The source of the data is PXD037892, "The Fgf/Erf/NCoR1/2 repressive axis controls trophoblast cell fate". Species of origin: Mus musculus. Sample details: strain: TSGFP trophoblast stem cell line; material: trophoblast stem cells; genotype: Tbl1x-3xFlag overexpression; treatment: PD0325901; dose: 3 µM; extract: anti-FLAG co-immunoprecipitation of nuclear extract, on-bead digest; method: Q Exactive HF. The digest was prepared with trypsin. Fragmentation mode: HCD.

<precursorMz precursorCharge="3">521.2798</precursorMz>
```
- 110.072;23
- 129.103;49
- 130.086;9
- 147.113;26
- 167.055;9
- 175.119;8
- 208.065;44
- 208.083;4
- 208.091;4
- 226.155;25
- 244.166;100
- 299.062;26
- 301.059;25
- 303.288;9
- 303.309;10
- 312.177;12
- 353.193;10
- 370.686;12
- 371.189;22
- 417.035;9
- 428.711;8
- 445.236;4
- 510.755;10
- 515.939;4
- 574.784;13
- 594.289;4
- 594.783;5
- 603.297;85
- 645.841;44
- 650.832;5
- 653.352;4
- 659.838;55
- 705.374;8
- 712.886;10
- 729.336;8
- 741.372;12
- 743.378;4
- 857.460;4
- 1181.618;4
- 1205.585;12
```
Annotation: y1 147.113, y2 244.166, y8 857.460, y13^2 712.886, b6 705.374, b6^2 353.193, b8^2 445.236, b9^2 510.755, b10^2 574.784, b11 1205.585, b11^2 603.297, b12^2 659.838, y1-H2O 129.103, y1-NH3 130.086, y2-H2O 226.155, y7-NH3 743.378, b11-H2O^2 594.289, b11-NH3^2 594.783, b12-H2O^2 650.832, H immonium 110.072
Likeliest peptide: HKRPGEPSMQGIPK (firm, 99%)
Formula: C67H112N22O19S
Mass error: -1.2 ppm
Matched intensity: 62%
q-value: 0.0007
Protein match: Integrator complex subunit 6 (Ints6, Q6PCM2)
Taxon: Mus musculus
Order taken from the database: K2-E6, P7-S8